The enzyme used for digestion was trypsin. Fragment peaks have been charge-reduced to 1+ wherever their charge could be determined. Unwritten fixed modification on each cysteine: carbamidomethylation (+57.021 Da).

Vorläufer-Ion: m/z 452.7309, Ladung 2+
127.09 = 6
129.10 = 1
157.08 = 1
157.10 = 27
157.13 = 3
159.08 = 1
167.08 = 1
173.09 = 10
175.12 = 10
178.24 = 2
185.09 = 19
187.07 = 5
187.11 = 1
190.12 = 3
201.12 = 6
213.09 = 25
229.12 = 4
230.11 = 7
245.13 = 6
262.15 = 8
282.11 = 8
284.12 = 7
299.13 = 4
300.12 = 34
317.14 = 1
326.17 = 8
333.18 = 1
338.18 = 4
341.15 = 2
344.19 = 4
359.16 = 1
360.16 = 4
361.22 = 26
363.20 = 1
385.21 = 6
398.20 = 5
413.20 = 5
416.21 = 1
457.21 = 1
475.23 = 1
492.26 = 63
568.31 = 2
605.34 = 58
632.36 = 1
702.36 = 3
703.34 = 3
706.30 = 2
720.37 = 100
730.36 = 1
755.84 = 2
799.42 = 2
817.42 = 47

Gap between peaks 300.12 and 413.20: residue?
The distance between the peaks is 113.08, which fits the residue mass of leucine or isoleucine (L/I), 113.08.

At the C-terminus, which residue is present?
Arginine [R].

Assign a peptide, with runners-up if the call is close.
SPDLMVSR - very high, 99%

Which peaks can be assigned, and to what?
* 720.37 = y6+
* 492.26 = y4+
* 605.34 = y5+
* 817.42 = y7+
* 300.12 = b3+
* 157.10 = a2+
* 361.22 = y3+
* 213.09 = internal-PD
* 185.09 = b2+
* 175.12 = y1+
* 282.11 = b3-H2O+
* 262.15 = y2+
* 326.17 = internal-PDL
* 385.21 = a4+
* 201.12 = internal-DL-CO
* 245.13 = y2-NH3+
* 413.20 = b4+
* 229.12 = internal-DL
* 344.19 = y3-NH3+
* 360.16 = internal-DLM
* 702.36 = y6-H2O+
* 703.34 = y6-NH3+
* 799.42 = y7-H2O+
* 187.11 = internal-VS
* 457.21 = internal-PDLM
* 475.23 = y4-NH3+
* 167.08 = b2-H2O+

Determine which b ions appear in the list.
b2, b3 and b4.

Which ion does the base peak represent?
Ion y6+ is the peak at m/z 720.37: the last 6 residues (DLMVSR), charge 1+.

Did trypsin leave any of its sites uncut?
Count: 0.